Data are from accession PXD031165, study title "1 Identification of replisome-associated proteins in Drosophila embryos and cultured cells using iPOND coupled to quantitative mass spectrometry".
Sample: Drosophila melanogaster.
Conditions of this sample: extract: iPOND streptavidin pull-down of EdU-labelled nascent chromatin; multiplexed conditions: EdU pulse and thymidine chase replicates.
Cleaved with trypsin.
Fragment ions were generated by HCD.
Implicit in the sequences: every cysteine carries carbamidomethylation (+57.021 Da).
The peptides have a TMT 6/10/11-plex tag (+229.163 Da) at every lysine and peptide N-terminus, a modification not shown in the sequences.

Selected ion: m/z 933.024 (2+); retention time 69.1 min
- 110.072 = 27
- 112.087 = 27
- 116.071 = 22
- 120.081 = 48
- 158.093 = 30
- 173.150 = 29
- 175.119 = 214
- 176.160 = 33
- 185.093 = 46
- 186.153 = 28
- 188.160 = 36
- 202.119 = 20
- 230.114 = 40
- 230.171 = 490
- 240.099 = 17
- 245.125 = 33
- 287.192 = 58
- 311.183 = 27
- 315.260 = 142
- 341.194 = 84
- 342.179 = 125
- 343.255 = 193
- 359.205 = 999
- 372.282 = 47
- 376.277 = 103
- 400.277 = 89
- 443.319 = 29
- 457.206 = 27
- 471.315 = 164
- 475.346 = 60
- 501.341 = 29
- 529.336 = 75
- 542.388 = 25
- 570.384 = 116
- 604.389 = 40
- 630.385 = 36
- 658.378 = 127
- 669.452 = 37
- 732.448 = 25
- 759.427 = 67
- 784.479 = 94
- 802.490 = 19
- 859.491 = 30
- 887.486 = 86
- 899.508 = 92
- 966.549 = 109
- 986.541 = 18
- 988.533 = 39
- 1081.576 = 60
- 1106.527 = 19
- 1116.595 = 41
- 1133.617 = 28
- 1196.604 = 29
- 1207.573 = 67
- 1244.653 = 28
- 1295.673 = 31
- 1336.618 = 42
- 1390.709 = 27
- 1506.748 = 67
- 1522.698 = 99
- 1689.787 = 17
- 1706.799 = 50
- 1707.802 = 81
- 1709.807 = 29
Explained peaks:
376.277	y1+ +K
475.346	y2+ +V
604.389	y3+ +E
732.448	y4+ +Q
966.549	y6+ +SF
1081.576	y7+ +N(deam)
1196.604	y8+ +D
1295.673	y9+ +V
287.192	b1+ +G
400.277	b2+ +L
471.315	b3+ +A
570.384	b4+ +V
669.452	b5+ +V
784.479	b6+ +D
899.508	b7+ +N(deam)
986.541	b8+ +S
1133.617	b9+ +F
1390.709	b11+ +QE
372.282	a2+
443.319	a3+
542.388	a4+
120.081	imm. F
230.171	intact tag
Putative IDs:
* GLAVVDN(deam)SFQEVK (0.99)
PTMs: deamidation on N7
Calculated monoisotopic mass: 1864.0348 Da
Intensity explained: 36%
Bonds covered: 12 of 12
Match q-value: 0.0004
Source protein: Thioredoxin-dependent peroxide reductase, mitochondrial (Prx3, Q9VEJ0)
Protein positions: 51-63
Protein's organism: Drosophila melanogaster